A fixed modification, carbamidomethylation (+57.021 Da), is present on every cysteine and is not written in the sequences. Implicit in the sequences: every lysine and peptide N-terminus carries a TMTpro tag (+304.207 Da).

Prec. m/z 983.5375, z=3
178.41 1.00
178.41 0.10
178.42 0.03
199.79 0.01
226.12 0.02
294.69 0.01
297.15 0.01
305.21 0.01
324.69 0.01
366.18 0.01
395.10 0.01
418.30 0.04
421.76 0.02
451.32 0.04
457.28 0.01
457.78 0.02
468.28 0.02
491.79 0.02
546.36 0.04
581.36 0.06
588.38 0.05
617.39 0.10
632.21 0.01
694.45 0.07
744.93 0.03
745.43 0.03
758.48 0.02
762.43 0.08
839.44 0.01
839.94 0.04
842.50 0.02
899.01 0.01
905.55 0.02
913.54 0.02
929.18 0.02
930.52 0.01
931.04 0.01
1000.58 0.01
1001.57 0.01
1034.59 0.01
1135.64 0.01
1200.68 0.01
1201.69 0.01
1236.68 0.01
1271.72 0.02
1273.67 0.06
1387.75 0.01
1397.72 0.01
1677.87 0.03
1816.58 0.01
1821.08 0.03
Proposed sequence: LQAPQASVTAPSEQTTEFGIHK (prob. 99%)
Precursor mass error: +0.2 ppm
Intensity explained: 23%
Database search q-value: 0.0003
Source protein: Rab11 family-interacting protein 1 (RAB11FIP1, Q6WKZ4)
Residues: 1032-1053
Organism: Homo sapiens
Marked peaks: 294.69 [y2(2+)]; 297.15 [QAP internal]; 305.21 [tag ion]; 418.30 [b1]; 451.32 [y1]; 546.36 [b2]; 588.38 [y2]; 617.39 [b3]; 758.48 [y4]; 839.44 [y12(2+)]; 842.50 [b5]; 905.55 [y5]; 913.54 [b6]; 1000.58 [b7]; 1034.59 [y6]; 1135.64 [y7]; 1200.68 [b9]; 1201.69 [b9 isotope]; 1236.68 [y8]; 1271.72 [b10]; 1677.87 [y12]

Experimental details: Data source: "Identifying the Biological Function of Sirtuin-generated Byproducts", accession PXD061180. Organism of origin: Homo sapiens. Recorded for this sample: strain: HCT116; material: cell lysate; extract: soluble fraction after 48-58 °C heat gradient; multiplexed treatments: water control, O-acetyl-ADP-ribose, ADP-ribose, nicotinamide, NAD, AMP (1 mM each). Proteins were subjected to digestion with trypsin. Instrument: Orbitrap Fusion Lumos; fragmentation: HCD.